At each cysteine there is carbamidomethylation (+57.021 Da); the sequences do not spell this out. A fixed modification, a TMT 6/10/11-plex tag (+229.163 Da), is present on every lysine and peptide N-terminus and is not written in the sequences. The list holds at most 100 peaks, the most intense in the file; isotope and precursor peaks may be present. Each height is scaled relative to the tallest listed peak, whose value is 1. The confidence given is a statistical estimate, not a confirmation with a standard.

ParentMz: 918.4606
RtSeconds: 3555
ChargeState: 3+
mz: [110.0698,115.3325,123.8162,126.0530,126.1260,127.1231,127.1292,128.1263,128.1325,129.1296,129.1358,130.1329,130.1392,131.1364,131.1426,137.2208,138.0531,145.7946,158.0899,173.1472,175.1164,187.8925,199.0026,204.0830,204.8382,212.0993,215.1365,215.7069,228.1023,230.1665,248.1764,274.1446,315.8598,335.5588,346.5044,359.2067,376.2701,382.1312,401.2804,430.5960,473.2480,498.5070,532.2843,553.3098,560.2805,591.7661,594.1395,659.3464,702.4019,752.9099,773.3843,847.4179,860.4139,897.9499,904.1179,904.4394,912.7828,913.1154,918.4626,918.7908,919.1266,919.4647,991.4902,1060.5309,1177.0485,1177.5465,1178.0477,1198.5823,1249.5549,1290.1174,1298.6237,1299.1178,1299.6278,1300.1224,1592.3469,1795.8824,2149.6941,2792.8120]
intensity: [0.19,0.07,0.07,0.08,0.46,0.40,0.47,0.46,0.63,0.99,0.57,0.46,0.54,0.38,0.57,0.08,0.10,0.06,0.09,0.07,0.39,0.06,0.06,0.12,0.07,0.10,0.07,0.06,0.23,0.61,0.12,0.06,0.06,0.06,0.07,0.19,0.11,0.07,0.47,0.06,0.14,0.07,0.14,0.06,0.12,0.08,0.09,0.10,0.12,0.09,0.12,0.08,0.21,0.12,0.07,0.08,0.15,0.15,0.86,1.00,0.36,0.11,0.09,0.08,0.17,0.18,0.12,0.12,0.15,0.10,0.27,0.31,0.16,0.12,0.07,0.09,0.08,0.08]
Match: ENSVNSVTSKCEEESVDLLR 99%
Error: -12.9 ppm | Share of listed intensity explained: 75% | Cleavages seen: 12 of 19 | Protein match: Pseudouridylate synthase PUS7L (Pus7l, Q8CE46) | Precursor neutral mass: 2752.360 Da
Assignments:
* 175.12 = y1
* 401.28 = y3
* 702.40 = y6
* 1249.55 = y10
* 847.42 = y12 2+
* 897.95 = y13 2+
* 359.21 = b1
* 473.25 = b2
* 560.28 = b3
* 659.35 = b4
* 773.38 = b5
* 860.41 = b6
* 1060.53 = b8
* 752.91 = b10 2+
* 1177.05 = b17 2+
* 158.09 = y1-NH3
* 532.28 = a3
* 912.78 = p-NH3 3+
* 918.46 = p 3+
* 230.17 = cleaved tag
* 126.13 = reporter ion
* 127.12 = reporter ion
* 127.13 = reporter ion
* 128.13 = reporter ion
* 128.13 = reporter ion
* 129.13 = reporter ion
* 129.14 = reporter ion
* 130.13 = reporter ion
* 130.14 = reporter ion
* 131.14 = reporter ion
* 131.14 = reporter ion
* 913.12 = p-NH3 3+ isotope
* 918.79 = p 3+ isotope
* 919.13 = p 3+ 2nd isotope
* 919.46 = p 3+ 3rd isotope
* 1177.55 = b17 2+ isotope
* 1178.05 = b17 2+ 2nd isotope

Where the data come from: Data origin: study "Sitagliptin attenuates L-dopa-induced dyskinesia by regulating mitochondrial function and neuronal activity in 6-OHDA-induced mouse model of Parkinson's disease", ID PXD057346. Taxonomy: Mus musculus. Sample conditions: run type: fraction series; material: striatum; mixed conditions: vehicle + L-dopa and sitagliptin + L-dopa; fraction: fraction 05. Proteolysis was carried out with trypsin. Acquired on Orbitrap Exploris 240 with HCD.